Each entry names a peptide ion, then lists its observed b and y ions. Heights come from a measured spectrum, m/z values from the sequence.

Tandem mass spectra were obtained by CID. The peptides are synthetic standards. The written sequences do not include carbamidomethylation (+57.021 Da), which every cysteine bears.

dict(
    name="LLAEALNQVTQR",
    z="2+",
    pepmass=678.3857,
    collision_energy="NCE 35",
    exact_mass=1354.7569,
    mass=[227.175,298.213,303.178,404.225,427.255,465.262,498.292,503.294,529.783,565.302,611.376,621.844,631.352,725.419,745.395,853.478,858.479,929.516,952.546,1053.594,1058.559,1129.596,1181.652],
    height=[80,70,180,979,120,30,250,460,40,420,460,60,350,100,999,230,539,420,599,160,180,270,160],
    annotation=["b2+","b3+","y2+","y3+","b4+","y8++","b5+","y4+","y9++","y10++","b6+","y11++","y5+","b7+","y6+","b8+","y7+","y8+","b9+","b10+","y9+","y10+","b11+"]
)

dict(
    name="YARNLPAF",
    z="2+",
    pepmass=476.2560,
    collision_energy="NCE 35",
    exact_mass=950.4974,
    mass=[166.086,235.108,237.123,309.672,334.176,358.198,391.209,393.716,394.724,447.260,505.252,618.336,715.389,717.404,786.426,788.441],
    height=[240,20,30,20,729,380,20,679,10,20,20,999,10,70,569,20],
    annotation=["y1+","b2+","y2+","b5++","y3+","b6++","b3+","b7++","y7++","y4+","b4+","b5+","b6+","y6+","b7+","y7+"]
)

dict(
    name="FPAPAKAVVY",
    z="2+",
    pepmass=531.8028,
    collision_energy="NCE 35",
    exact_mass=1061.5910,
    mass=[182.081,245.128,281.150,316.166,342.197,374.224,380.218,391.732,409.742,413.218,441.266,458.269,484.255,579.350,612.350,650.387,683.388,747.440,782.456,818.477,881.524,915.530],
    height=[310,370,300,420,10,250,10,90,260,30,450,649,60,20,60,100,30,999,569,500,539,30],
    annotation=["y1+","b2+","y2+","b3+","b7++","y7++","y3+","b8++","y8++","b4+","b9++","y9++","b5+","y5+","b6+","y6+","b7+","y7+","b8+","y8+","b9+","y9+"]
)

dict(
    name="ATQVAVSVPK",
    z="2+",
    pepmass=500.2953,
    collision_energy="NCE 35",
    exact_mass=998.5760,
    mass=[147.113,173.092,244.166,301.151,343.234,400.219,414.253,430.266,464.777,471.256,529.334,570.325,600.372,657.357,699.440,756.425,827.499,853.478],
    height=[20,70,729,230,549,390,999,599,90,300,450,300,859,350,649,220,290,10],
    annotation=["y1+","b2+","y2+","b3+","y3+","b4+","y8++","y4+","y9++","b5+","y5+","b6+","y6+","b7+","y7+","b8+","y8+","b9+"]
)

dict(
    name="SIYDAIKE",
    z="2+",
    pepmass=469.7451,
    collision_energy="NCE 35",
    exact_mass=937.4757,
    mass=[148.060,201.123,276.155,364.187,369.687,389.239,396.219,460.277,550.251,575.304,663.335,738.367,791.430],
    height=[70,260,130,40,80,40,40,220,40,100,200,999,140],
    annotation=["y1+","b2+","y2+","b3+","y6++","y3+","b7++","y4+","b5+","y5+","b6+","y6+","b7+"]
)